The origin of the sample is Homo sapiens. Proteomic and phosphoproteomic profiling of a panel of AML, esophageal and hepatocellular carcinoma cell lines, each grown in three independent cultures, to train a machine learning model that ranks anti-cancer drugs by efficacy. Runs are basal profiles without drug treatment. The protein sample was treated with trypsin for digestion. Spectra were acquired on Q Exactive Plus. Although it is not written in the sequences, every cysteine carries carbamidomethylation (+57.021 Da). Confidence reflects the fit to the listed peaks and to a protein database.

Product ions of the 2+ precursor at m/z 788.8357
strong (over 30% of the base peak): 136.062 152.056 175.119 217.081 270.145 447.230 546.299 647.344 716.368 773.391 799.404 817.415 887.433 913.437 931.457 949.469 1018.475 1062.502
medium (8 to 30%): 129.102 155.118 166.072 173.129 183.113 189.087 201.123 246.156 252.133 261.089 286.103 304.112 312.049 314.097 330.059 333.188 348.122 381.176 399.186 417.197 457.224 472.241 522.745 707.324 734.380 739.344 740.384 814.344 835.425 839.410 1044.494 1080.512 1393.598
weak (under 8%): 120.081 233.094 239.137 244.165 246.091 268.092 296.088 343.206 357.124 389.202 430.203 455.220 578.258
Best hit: LSSEMNTS[Phospho]TVNSAR, 0.80; LSSEMNT[Phospho]STVNSAR, 0.15
The site of the modification is ambiguous.
Protein: Lamin-B1 (LMNB1, P20700)
Location: 277-290
Neutral mass: 1575.657 Da
Matched peaks (first sequence):
m/z 931.457: y9-H3PO4
m/z 817.415: y8-H3PO4
m/z 447.230: y4
m/z 716.368: y7-H3PO4
m/z 1062.502: y10-H3PO4
m/z 647.344: y6
m/z 217.081: internal SE
m/z 175.119: y1
m/z 546.299: y5
m/z 270.145: b3-H2O
m/z 333.188: y3
m/z 201.123: b2
m/z 286.103: internal SSE-H2O
m/z 399.186: b4-H2O
m/z 173.129: a2
m/z 261.089: internal EM
m/z 183.113: b2-H2O
m/z 814.344: y7
m/z 304.112: internal SSE
m/z 246.156: y2
m/z 348.122: internal SEM
m/z 417.197: b4
m/z 189.087: internal SE-CO
m/z 233.094: internal EM-CO
m/z 246.091: internal MN
m/z 430.203: y4-NH3
m/z 389.202: a4